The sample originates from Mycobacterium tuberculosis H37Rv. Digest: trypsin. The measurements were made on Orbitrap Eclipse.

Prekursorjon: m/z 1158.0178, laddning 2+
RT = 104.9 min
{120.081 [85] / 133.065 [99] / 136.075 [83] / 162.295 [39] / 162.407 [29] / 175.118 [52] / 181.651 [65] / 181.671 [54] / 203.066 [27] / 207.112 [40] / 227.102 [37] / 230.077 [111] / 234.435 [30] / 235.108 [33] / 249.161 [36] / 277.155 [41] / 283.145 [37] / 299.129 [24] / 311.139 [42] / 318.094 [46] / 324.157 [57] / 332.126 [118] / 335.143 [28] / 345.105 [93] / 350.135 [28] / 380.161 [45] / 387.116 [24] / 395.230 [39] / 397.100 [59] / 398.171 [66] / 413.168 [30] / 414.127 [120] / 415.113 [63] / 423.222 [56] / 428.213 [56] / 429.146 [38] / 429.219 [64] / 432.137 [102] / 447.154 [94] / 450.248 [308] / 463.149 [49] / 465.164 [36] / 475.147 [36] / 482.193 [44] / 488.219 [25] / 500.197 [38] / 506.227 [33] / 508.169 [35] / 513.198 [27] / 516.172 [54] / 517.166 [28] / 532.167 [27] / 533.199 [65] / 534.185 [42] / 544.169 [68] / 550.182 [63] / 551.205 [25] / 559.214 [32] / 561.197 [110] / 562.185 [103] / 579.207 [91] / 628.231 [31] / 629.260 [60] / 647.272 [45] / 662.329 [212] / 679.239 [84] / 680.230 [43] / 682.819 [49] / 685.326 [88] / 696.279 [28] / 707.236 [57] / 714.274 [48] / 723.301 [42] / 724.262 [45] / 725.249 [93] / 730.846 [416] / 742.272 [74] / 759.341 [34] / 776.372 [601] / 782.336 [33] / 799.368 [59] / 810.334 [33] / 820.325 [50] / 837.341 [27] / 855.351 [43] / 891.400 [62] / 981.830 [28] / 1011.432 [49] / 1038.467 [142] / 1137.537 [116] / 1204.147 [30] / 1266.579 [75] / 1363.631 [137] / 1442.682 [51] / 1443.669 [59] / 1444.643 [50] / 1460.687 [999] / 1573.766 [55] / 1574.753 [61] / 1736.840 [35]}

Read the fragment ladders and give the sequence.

The precursor has m/z 1158.0178 and charge 2+, which gives a neutral mass of 2314.021 Da.

y series, C-terminal residue first, counted from water plus a proton (19.018):
y1 175.118: +156.100 = R
y3 450.248: +275.130 = possibly F + Q, or K + M(+15.99)
y5 662.329: +212.081 = possibly D + P
y6 776.372: +114.043 = N
y7 891.400: +115.028 = D
y8 1038.467: +147.067 = F
y9 1137.537: +99.070 = V
y10 1266.579: +129.042 = E
y11 1363.631: +97.052 = P
y12 1460.687: +97.056 = P
y13 1573.766: +113.079 = L/I
y14 1736.840: +163.074 = Y
Going from the last y ion to the whole peptide (MH+): 578.19 = residues not identified by this step

b series read N-terminus first; origin at a proton (1.007):
b2 230.077: +229.070 = possibly D + N
b3 345.105: +115.028 = D
b4 432.137: +87.032 = S
b5 579.207: +147.070 = F
b6 742.272: +163.065 = Y
b7 855.351: +113.079 = L/I

Sequence with mass gaps: [gap 229.070]DSFYLPPEVFDN[gap 212.081][gap 275.130]R. I and L are not distinguished.

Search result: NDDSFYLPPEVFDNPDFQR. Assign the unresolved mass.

229.070 Da is ND, whose residues add up to 229.070.
212.081 Da is PD, whose residues add up to 212.080.
275.130 Da is FQ, whose residues add up to 275.127.
The peptide's calculated mass is 2314.018 Da.

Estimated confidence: confident, 99%
Interpreted peaks:
ion	m/z
y1	175.118
y3	450.248
y5	662.329
y6	776.372
y7	891.400
y8	1038.467
y9	1137.537
y10	1266.579
y11	1363.631
y12	1460.687
y12^2	730.846
y13	1573.766
y14	1736.840
b2	230.077
b3	345.105
b4	432.137
b5	579.207
b6	742.272
b7	855.351
y6-17	759.341
y12-18	1442.682
y12-17	1443.669
b4-18	414.127
b4-17	415.113
b5-18	561.197
b5-17	562.185
b6-18	724.262
b6-17	725.249
b7-18	837.341
a6	714.274
int. DS	203.066
int. SF-28	207.112
int. PE	227.102
int. SF	235.108
int. YL-28	249.161
int. YL	277.155
int. FY-28	283.145
int. FY	311.139
int. DDS	318.094
int. PPE	324.157
int. DSF-18	332.126
int. DSF	350.135
int. SFY-18	380.161
int. SFY	398.171
int. PPEV	423.222
int. DDSF	465.164
int. PDFQ	488.219
int. DSFY	513.198
int. PPEVFD	685.326
immonium F	120.081
immonium Y	136.075